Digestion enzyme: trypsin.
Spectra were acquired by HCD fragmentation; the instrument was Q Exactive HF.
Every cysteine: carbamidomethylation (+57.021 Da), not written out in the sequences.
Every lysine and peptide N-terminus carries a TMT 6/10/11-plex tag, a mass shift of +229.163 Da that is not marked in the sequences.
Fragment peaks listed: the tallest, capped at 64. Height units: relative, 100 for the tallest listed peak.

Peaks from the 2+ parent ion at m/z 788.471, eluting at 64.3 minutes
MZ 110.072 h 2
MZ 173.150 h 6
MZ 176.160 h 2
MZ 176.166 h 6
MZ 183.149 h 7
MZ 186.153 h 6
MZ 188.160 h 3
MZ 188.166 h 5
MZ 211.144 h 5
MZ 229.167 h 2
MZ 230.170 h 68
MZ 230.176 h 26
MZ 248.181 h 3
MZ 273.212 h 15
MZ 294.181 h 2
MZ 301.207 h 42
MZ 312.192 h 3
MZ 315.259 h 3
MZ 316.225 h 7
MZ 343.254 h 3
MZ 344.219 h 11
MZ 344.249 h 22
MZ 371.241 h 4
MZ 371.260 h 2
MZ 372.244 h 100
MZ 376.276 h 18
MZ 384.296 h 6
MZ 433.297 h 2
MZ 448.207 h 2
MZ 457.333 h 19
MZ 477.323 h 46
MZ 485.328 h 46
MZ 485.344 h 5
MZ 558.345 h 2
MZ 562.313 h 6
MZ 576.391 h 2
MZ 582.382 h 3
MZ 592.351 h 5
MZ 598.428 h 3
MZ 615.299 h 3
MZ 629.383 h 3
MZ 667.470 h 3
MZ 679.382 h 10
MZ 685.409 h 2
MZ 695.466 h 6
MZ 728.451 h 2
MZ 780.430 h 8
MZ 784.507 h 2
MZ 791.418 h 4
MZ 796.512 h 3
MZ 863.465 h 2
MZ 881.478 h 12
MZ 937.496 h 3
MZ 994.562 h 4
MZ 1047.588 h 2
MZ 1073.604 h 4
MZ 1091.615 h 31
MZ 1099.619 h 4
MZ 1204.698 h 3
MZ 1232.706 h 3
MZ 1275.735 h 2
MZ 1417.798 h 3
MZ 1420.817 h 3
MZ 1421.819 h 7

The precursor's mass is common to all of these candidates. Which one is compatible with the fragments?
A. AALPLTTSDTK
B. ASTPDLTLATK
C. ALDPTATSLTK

A; AALPLTTSDTK.

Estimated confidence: high
Annotation: 372.24 [b2], 230.17 [cleaved tag], 477.32 [y2], 485.33 [b3], 301.21 [b1], 1091.62 [y8], 344.25 [a2], 457.33 [a3], 376.28 [y1], 273.21 [a1], 881.48 [y6], 679.38 [y4], 780.43 [y5], 183.15 [int LP-CO], 695.47 [b5], 211.14 [int LP], 592.35 [y3], 994.56 [y7], 1073.60 [y8-H2O], 1099.62 [b9], 312.19 [int PLT], 582.38 [b4], 1204.70 [y9], 667.47 [a5], 615.30 [int PLTTSD], 796.51 [b6], 1275.74 [y10], 294.18 [int PLT-H2O], 863.47 [y6-H2O]